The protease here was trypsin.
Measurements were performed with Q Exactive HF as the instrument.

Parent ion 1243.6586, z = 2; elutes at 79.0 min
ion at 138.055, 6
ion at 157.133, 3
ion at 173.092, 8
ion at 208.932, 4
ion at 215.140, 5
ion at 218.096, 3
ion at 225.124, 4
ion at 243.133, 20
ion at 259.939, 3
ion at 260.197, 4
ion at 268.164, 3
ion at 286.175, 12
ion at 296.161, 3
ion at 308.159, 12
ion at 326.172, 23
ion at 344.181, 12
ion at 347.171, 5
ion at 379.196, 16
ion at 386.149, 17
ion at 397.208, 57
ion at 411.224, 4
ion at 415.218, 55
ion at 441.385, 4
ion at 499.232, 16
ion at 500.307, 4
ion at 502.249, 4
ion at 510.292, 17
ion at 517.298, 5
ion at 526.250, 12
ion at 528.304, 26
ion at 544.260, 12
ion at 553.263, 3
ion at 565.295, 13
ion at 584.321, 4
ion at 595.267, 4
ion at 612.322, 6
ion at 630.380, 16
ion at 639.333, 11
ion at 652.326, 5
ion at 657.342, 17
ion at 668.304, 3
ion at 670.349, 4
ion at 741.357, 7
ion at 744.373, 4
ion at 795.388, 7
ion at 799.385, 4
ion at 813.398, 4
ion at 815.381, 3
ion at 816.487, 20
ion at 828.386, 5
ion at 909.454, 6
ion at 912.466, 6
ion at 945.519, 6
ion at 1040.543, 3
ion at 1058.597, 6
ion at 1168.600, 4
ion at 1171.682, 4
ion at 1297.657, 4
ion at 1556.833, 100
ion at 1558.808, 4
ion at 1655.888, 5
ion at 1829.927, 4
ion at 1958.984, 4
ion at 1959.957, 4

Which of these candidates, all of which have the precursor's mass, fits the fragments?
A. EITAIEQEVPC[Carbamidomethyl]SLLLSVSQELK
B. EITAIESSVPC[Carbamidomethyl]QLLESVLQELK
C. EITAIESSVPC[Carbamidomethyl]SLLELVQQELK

B, that is, EITAIESSVPC[Carbamidomethyl]QLLESVLQELK.

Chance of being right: 0.99
Marked peaks: TA internal 173.092; a2 215.140; b2-H2O 225.124; b2 243.133; y2 260.197; ITA-H2O internal 268.164; ITA internal 286.175; b3-H2O 326.172; b3 344.181; PC[Carbamidomethyl]Q internal 386.149; b4-H2O 397.208; b4 415.218; PC[Carbamidomethyl]QL internal 499.232; a5 500.307; b5-H2O 510.292; y4 517.298; b5 528.304; y5 630.380; b6-H2O 639.333; b6 657.342; PC[Carbamidomethyl]QLLE internal 741.357; b7 744.373; b8-H2O 813.398; y7 816.487; b9-H2O 912.466; y8 945.519; y9 1058.597; y10 1171.682; y13 1556.833; y14 1655.888; y17 1958.984